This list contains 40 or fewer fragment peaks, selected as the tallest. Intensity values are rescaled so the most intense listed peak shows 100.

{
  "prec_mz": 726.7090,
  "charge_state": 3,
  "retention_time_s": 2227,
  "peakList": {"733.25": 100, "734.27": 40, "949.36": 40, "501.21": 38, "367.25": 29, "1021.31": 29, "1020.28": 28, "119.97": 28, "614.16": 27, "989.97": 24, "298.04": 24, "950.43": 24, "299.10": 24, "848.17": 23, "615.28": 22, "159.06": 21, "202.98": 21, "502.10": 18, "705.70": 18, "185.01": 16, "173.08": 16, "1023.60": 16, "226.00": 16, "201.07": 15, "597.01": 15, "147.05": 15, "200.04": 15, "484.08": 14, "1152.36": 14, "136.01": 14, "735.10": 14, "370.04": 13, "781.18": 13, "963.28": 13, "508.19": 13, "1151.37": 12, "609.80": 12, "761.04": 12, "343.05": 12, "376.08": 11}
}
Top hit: DSLNALLAQTMATDPQTFLK
P(correct): 0.99
Elemental formula: C95H156N24O32S
Precursor mass error: +0.6 ppm
Matched intensity: 56%
Cleavages seen: 9 of 19
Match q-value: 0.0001
Source protein: Kismet, isoform C (kis, B7Z002)
Protein positions: 4428-4447
Measured neutral mass: 2177.105 Da
Residues whose order the peaks leave open: D1-S2, L3-A5, L7-T10, T13-D14, P15-Q16, T17-L19
Peak assignments:
- immonium F, 119.97
- y1, 147.05
- b2-H2O, 185.01
- b2, 202.98
- b3-H2O, 298.04
- y6^2, 367.25
- b5-NH3, 484.08
- b5, 501.21
- y4, 508.19
- b6, 614.16
- y6, 733.25
- y6+i, 734.27
- b8-NH3, 781.18
- y8, 949.36
- y8+i, 950.43
- y9, 1020.28
- y10, 1151.37

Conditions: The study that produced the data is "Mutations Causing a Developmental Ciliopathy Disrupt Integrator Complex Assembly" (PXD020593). The study covers Drosophila melanogaster and Homo sapiens. Sample conditions: strain: S2. Digestion protease: trypsin. These spectra were measured on Orbitrap Fusion. Fragment masses are of low resolution, good to about 0.5 m/z.